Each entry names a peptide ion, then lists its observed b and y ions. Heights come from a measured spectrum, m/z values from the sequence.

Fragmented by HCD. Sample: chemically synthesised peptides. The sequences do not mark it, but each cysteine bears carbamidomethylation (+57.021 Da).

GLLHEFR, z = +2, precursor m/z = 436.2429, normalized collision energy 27
'171.113' '21.0' b2
'175.119' '6.0' y1
'284.197' '3.0' b3
'294.648' '100.0' y4++
'322.187' '25.0' y2
'351.190' '77.0' y5++
'407.732' '9.0' y6++
'421.256' '6.0' b4
'451.230' '36.0' y3
'550.298' '5.0' b5
'588.289' '66.0' y4
'701.373' '29.0' y5

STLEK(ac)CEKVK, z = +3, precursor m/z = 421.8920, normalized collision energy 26
'147.113' '10.0' y1
'189.087' '17.0' b2
'246.181' '5.0' y2
'374.276' '4.0' y3
'417.231' '20.0' y6++
'481.752' '34.0' y7++
'503.319' '4.0' y4
'538.294' '100.0' y8++
'588.818' '16.0' y9++
'663.349' '11.0' y5
'833.455' '13.0' y6
'962.498' '7.0' y7

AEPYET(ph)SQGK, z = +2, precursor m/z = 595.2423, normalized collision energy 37
'147.113' '25.0' y1
'201.087' '81.0' b2
'204.134' '67.0' y2
'332.193' '23.0' y3
'419.225' '72.0' y4
'495.202' '100.0' y8++
'600.239' '9.0' y5
'729.281' '27.0' y6
'892.345' '81.0' y7
'989.398' '39.0' y8

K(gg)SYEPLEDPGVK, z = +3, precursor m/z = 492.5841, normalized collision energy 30
'147.113' '5.0' y1
'200.631' '2.0' y4++
'246.181' '3.0' y2
'303.203' '3.0' y3
'311.645' '2.0' b4++
'330.177' '7.0' b2
'360.172' '4.0' b5++
'400.255' '100.0' y4
'427.735' '17.0' y8++
'493.241' '20.0' b3
'515.282' '9.0' y5
'622.283' '57.0' b4
'644.325' '42.0' y6
'719.336' '14.0' b5
'757.409' '14.0' y7
'832.420' '5.0' b6
'854.462' '20.0' y8

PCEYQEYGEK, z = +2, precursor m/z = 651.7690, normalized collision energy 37
'147.113' '42.0' y1
'258.091' '74.0' b2
'276.155' '15.0' y2
'333.177' '65.0' y3
'387.133' '57.0' b3
'496.240' '100.0' y4
'550.197' '26.0' b4
'625.283' '40.0' y5
'678.255' '11.0' b5
'753.341' '20.0' y6
'807.298' '12.0' b6
'916.405' '48.0' y7
'1045.447' '32.0' y8
'1205.478' '47.0' y9

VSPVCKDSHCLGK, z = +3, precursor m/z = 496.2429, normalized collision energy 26
'147.113' '1.0' y1
'159.113' '16.0' y3++
'187.108' '16.0' b2
'204.134' '2.0' y2
'307.658' '1.0' y5++
'317.218' '1.0' y3
'351.174' '9.0' y6++
'477.249' '3.0' y4
'552.750' '13.0' y9++
'602.284' '9.0' y10++
'642.297' '3.0' b11++
'650.810' '100.0' y11++
'694.326' '25.0' y12++
'701.340' '2.0' y6
'786.381' '1.0' b7
'816.367' '2.0' y7
'944.462' '2.0' y8
'1104.492' '3.0' y9

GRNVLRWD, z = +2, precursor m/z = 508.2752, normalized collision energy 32
'134.045' '5.0' y1
'214.130' '10.0' b2
'270.666' '2.0' b5++
'320.124' '13.0' y2
'328.173' '7.0' b3
'348.717' '100.0' b6++
'427.241' '13.0' b4
'441.756' '23.0' b7++
'476.225' '14.0' y3
'479.764' '2.0' y7++
'540.325' '23.0' b5
'589.309' '31.0' y4
'688.378' '19.0' y5
'696.426' '4.0' b6
'802.421' '49.0' y6

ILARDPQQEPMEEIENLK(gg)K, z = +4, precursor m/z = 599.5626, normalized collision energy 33
'147.113' '27.0' y1
'227.175' '34.0' b2
'389.251' '53.0' y2
'397.730' '8.0' b7++
'429.756' '8.0' y6++
'454.314' '7.0' b4
'461.759' '21.0' b8++
'502.335' '28.0' y3
'526.280' '47.0' b9++
'569.341' '29.0' b5
'574.807' '23.0' b10++
'616.378' '65.0' y4
'640.327' '10.0' b11++
'672.845' '72.0' y10++
'704.848' '14.0' b12++
'745.420' '100.0' y5
'769.369' '10.0' b13++
'794.452' '52.0' b7
'858.504' '39.0' y6
'922.510' '25.0' b8
'987.547' '31.0' y7
'1051.553' '83.0' b9
'1116.589' '33.0' y8
'1344.683' '26.0' y10